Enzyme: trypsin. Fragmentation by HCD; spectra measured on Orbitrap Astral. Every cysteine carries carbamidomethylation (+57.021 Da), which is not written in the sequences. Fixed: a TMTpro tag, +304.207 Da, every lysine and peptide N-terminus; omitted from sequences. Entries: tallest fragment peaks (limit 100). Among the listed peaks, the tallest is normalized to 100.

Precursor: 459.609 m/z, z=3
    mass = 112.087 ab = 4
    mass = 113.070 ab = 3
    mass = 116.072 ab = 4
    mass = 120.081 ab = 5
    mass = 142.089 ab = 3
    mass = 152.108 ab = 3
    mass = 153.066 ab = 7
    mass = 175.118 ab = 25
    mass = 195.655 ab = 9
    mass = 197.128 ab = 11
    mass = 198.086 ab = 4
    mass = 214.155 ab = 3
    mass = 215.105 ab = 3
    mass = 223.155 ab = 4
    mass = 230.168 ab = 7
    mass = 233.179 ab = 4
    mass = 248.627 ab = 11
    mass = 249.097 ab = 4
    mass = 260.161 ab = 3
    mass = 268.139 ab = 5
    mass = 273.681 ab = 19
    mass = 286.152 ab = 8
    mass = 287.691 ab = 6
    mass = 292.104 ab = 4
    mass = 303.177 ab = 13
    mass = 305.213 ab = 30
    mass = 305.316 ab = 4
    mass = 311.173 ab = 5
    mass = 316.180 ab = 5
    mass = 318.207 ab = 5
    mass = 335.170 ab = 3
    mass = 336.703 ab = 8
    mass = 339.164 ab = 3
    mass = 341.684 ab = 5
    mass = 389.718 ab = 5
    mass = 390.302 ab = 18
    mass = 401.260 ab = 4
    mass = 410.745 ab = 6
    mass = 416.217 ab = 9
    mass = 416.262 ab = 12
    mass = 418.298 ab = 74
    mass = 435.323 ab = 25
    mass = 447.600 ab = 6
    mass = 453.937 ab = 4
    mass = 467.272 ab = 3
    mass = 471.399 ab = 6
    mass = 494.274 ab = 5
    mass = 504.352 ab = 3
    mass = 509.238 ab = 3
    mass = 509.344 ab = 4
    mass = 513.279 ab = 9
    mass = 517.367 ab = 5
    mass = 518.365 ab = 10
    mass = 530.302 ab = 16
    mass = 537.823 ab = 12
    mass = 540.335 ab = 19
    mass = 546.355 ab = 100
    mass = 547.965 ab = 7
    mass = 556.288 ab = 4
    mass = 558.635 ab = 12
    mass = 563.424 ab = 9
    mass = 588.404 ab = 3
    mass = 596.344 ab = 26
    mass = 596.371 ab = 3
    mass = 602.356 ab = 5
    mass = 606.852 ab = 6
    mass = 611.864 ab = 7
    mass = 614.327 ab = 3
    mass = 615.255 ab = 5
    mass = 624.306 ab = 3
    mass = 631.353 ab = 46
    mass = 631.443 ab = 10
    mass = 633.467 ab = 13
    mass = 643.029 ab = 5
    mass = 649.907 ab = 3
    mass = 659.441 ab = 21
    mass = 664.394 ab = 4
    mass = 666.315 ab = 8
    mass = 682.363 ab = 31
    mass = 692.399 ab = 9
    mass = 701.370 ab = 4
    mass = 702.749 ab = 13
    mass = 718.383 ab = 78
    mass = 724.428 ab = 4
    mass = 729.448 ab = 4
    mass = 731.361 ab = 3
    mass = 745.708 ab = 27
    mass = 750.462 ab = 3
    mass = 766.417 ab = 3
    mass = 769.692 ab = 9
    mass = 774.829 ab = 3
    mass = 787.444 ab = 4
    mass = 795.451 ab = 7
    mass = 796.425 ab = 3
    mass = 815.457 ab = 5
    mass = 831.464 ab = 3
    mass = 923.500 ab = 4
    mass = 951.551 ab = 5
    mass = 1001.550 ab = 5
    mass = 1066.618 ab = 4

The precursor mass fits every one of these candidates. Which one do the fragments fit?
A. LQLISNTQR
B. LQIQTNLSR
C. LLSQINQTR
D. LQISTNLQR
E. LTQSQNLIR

D fits best.

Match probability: 99%
Matched peaks:
546.36  b2
718.38  y6
418.30  b1
631.35  y5
305.21  whole tag
175.12  y1
659.44  b3
390.30  a1
530.30  y4
303.18  y2
416.26  y3
631.44  a3
518.37  a2
513.28  y4-NH3
286.15  y2-NH3
316.18  y5 2+
453.94  precursor-NH3 3+
112.09  R-NH3 immonium
729.45  b4-NH3
614.33  y5-NH3
831.46  y7